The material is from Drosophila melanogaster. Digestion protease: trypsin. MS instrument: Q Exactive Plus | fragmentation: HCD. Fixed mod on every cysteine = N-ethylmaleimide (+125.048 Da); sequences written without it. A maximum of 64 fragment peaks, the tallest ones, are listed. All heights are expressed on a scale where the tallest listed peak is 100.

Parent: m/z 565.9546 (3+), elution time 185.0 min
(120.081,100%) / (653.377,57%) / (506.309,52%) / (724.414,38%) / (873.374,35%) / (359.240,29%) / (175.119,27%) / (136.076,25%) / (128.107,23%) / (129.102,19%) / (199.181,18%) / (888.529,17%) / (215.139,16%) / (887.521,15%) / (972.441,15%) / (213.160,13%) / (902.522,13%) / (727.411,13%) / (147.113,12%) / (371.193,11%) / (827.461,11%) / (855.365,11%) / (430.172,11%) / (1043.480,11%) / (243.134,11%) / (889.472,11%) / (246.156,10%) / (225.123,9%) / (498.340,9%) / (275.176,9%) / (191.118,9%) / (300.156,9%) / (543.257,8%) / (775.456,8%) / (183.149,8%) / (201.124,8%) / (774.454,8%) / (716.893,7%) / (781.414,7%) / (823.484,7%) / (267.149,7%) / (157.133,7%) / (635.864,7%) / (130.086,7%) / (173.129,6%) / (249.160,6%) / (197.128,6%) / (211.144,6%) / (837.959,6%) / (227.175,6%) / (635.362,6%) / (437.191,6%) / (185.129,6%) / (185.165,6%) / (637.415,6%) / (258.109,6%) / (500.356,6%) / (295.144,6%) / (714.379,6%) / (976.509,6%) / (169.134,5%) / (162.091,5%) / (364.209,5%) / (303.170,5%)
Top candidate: EYHINTDVAFFLAR, almost certain, 99%
Calculated mass: 1694.8417 Da
Mass error: +0.2 ppm
Bond coverage: 9 of 13
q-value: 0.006
Measured neutral mass: 1694.842 Da
Peak labels: 120.081 imm. F, 136.076 imm. Y, 157.133 internal-LA-CO, 175.119 y1, 185.129 internal-LA, 246.156 y2, 267.149 internal-FF-CO, 295.144 internal-FF, 359.240 y3, 430.172 b3, 437.191 b7(2+), 506.309 y4, 543.257 b4, 653.377 y5, 724.414 y6, 823.484 y7, 855.365 b7-H2O, 873.374 b7, 972.441 b8, 1043.480 b9